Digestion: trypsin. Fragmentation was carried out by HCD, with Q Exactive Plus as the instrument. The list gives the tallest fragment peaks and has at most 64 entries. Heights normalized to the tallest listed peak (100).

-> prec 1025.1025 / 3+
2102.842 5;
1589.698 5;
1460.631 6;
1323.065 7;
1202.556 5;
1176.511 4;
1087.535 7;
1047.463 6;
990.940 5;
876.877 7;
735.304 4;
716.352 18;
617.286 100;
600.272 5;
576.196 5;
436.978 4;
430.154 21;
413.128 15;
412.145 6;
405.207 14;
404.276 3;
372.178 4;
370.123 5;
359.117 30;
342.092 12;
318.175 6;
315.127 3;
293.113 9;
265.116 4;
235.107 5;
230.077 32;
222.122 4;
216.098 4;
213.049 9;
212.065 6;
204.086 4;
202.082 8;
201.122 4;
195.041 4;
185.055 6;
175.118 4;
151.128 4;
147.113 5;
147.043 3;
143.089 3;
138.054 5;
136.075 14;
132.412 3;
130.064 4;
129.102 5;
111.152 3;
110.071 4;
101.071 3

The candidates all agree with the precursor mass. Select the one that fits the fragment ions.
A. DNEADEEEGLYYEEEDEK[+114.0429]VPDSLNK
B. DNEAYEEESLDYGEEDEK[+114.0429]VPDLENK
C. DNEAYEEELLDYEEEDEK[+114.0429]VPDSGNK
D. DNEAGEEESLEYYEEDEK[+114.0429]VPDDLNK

Option C, DNEAYEEELLDYEEEDEK[+114.0429]VPDSGNK.

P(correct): 99%
Labelled peaks: {"617.29": "y6", "230.08": "b2", "359.12": "b3", "430.15": "b4", "716.35": "y7", "413.13": "b4-NH3", "405.21": "y4", "136.08": "immonium Y", "342.09": "b3-NH3", "293.11": "int(YE)", "213.05": "b2-NH3", "202.08": "a2", "1087.54": "y9", "876.88": "y14++", "1047.46": "y17++", "1460.63": "y12", "212.07": "b2-H2O", "412.15": "b4-H2O", "318.18": "y3", "129.10": "y1-H2O", "1202.56": "y10", "147.11": "y1", "1589.70": "y13", "235.11": "int(AY)", "990.94": "y16++", "576.20": "b5-NH3", "1176.51": "y19++", "265.12": "int(YE-CO)", "315.13": "int(NEA)"}